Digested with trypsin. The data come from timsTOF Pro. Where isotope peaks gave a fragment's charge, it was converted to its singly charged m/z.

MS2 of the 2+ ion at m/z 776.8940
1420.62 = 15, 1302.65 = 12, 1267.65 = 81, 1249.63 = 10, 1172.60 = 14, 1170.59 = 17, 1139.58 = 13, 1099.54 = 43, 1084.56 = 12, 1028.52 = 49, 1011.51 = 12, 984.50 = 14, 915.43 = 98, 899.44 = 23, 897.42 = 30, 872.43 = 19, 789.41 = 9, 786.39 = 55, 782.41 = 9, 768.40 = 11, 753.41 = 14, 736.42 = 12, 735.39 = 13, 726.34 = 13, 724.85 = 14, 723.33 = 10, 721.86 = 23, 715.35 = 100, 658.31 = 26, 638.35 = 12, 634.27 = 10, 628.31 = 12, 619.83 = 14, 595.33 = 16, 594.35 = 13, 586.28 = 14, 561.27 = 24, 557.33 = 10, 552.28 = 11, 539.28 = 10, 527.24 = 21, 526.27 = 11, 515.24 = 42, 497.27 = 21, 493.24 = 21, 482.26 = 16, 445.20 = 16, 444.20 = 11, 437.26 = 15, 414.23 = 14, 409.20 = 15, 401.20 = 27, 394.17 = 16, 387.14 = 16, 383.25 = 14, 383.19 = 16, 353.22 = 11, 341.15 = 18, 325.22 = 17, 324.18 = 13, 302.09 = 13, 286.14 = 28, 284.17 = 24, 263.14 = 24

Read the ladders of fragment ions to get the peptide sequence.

The uncharged mass of the precursor at m/z 776.8940 (2+) is 1551.773 Da.

y ions read from the C-terminal end; the starting point is water plus a proton (19.018):
y2 284.17: +265.15 = a gap, perhaps H + K
y3 444.20: +160.03 = C(+57.02)
y4 515.24: +71.04 = A
y5 628.31: +113.07 = L/I
y6 715.35: +87.04 = S
y7 786.39: +71.04 = A
y8 915.43: +129.04 = E
y9 1028.52: +113.09 = L/I
y10 1099.54: +71.02 = A
y11 1170.59: +71.05 = A
y12 1267.65: +97.06 = P
What is left from the last y ion to MH+: 285.13 = a gap, perhaps E + R, or V + W

b-ion ladder, read starting at the N-terminus, from a single proton (1.007):
b ion 286.14: +285.13 = a gap, perhaps E + R, or V + W
b ion 383.19: +97.05 = P
b ion 638.35: +255.16 = a gap, perhaps R + V

Together the steps give <285.13>PAALEASLAC[Carbamidomethyl]<265.15>, with each open stretch written as its mass. Mass does not tell L from I, so L stands for either.

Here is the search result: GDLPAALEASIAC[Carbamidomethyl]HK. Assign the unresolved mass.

Gap 285.13 -> GDL (285.132)
Gap 265.15 -> HK (265.154)
The whole peptide comes to 1551.772 Da, against 1551.773 measured.

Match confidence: almost certain
Interpreted peaks: 284.17 is y2+ | 286.14 is b3+ | 353.22 is LPAA internal | 383.19 is b4+ | 444.20 is y3+ | 482.26 is PAALE internal | 515.24 is y4+ | 628.31 is y5+ | 638.35 is b7+ | 715.35 is y6+ | 786.39 is y7+ | 897.42 is y8-H2O+ | 915.43 is y8+ | 1011.51 is y9-NH3+ | 1028.52 is y9+ | 1099.54 is y10+ | 1170.59 is y11+ | 1249.63 is y12-H2O+ | 1267.65 is y12+